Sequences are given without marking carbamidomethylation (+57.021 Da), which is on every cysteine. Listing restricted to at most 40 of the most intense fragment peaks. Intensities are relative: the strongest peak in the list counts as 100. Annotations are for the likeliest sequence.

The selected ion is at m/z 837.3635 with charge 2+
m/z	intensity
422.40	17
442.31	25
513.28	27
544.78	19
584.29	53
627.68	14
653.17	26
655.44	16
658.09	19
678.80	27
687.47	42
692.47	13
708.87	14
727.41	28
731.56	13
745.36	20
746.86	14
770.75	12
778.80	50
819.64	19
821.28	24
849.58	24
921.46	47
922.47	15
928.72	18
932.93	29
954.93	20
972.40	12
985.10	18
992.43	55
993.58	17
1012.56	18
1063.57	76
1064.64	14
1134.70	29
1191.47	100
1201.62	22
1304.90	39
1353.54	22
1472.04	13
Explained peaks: 422.40 = y4, 692.47 = y8, 921.46 = y10, 992.43 = y11, 1063.57 = y12, 1134.70 = y13, 1191.47 = y14, 1304.90 = y15, 653.17 = y15++, 1353.54 = b15, 687.47 = y16-H3PO4++, 442.31 = b5-H3PO4, 513.28 = b6-H3PO4, 584.29 = b7-H3PO4, 655.44 = b8-H3PO4, 1012.56 = b12-H3PO4, 922.47 = y10 isotope, 993.58 = y11 isotope, 1064.64 = y12 isotope
Top candidate: AMS[+79.9663]LGAAADNGAAATSSK
Probability correct: 99%
Modifications: phosphorylation on S3
Formula: C63H109N20O29PS
Calculated mass: 1672.7128 Da
Precursor mass error: -0.2 ppm
Intensity explained: 60%
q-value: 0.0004
Residues whose order the peaks leave open: A1-S3, D9-N10, G11-A14, S16-K18

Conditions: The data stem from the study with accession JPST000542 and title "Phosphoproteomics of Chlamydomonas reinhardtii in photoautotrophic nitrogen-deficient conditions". Recorded for this sample: organism: Chlamydomonas reinhardtii; material: cells; genotype: wild type; medium: photoautotrophic, nitrogen-deficient, air with 5% CO2. enzyme=trypsin. The experiment used LTQ Orbitrap as its mass spectrometer. Expect fragment mass errors of up to 0.5 m/z.